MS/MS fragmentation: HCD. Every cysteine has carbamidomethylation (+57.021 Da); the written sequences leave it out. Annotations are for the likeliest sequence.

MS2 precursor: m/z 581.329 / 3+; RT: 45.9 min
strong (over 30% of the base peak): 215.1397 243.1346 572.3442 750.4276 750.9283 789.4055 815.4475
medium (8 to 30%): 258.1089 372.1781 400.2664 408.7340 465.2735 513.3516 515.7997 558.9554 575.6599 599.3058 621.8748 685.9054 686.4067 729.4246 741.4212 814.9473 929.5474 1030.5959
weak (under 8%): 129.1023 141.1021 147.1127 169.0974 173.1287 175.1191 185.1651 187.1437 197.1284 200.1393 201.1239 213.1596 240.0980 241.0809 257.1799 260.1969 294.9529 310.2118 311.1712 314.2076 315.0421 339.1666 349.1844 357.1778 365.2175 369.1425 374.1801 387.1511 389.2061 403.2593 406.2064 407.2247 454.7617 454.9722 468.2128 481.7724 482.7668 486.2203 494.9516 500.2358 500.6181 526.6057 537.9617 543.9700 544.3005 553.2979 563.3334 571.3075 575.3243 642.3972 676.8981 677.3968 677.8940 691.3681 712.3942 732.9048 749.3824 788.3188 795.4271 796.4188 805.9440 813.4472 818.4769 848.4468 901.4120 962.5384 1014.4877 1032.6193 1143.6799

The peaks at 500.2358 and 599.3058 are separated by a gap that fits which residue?
The peaks are 99.0700 apart, matching valine (V) with residue mass 99.0684.

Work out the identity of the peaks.
175.12 y1; 400.27 y3; 513.35 y4; 257.18 y4^2; 642.40 y5; 729.42 y6; 365.22 y6^2; 408.73 y7^2; 929.55 y8; 465.27 y8^2; 1030.60 y9; 515.80 y9^2; 1143.68 y10; 572.34 y10^2; 621.87 y11^2; 685.91 y12^2; 750.43 y13^2; 500.62 y13^3; 814.95 y14^2; 243.13 b2; 372.18 b3; 500.24 b4; 599.31 b5; 712.39 b6; 813.45 b7; 563.33 y10-H2O^2; 676.90 y12-H2O^2; 677.40 y12-NH3^2; 741.42 y13-H2O^2; 805.94 y14-H2O^2; 795.43 b7-H2O; 796.42 b7-NH3; 215.14 a2; 571.31 a5; 575.32 precursor-H2O^3; 575.66 precursor-NH3^3; 173.13 internal IS-CO; 185.17 internal VL-CO; 201.12 internal IS; 213.16 internal VL; 240.10 internal EQ-H2O; 258.11 internal EQ; 314.21 internal VLT; 339.17 internal EQV-H2O; 357.18 internal EQV; 369.14 internal EEQ-H2O; 387.15 internal EEQ; 389.21 internal TISS; 486.22 internal EEQV; 677.89 y12-NH3^2 M+1; 686.41 y12^2 M+1; 750.93 y13^2 M+1; 815.45 y14^2 M+1

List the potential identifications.
LEEQVLTISSEIPKR [0.99]